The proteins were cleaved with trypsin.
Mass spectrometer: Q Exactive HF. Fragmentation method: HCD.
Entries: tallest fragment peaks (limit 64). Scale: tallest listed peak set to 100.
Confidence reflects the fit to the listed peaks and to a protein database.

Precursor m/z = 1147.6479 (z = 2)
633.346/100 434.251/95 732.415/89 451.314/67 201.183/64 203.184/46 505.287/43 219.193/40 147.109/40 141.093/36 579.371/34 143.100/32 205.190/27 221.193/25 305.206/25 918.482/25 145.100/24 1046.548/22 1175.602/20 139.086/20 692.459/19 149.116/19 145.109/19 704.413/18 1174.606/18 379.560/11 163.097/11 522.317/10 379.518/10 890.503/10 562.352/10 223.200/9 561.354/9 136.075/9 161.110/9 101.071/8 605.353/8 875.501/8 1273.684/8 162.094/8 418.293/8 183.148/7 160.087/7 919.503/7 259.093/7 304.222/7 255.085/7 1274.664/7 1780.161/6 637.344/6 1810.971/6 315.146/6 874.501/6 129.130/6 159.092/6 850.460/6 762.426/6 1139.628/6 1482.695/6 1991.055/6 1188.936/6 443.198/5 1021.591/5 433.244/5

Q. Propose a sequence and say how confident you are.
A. [iTRAQ8plex]-EAQVWQQVESLIQK[iTRAQ8plex]
Confidence: 99%

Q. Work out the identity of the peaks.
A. {"b3": 633.346, "b1": 434.251, "b4": 732.415, "y1": 451.314, "b2": 505.287, "y2": 579.371, "b6": 1046.548, "b7 13C": 1175.602, "y3": 692.459, "b7": 1174.606, "imm Q": 101.071, "a3": 605.353, "b8": 1273.684, "imm W": 159.092, "internal-WQQ": 443.198}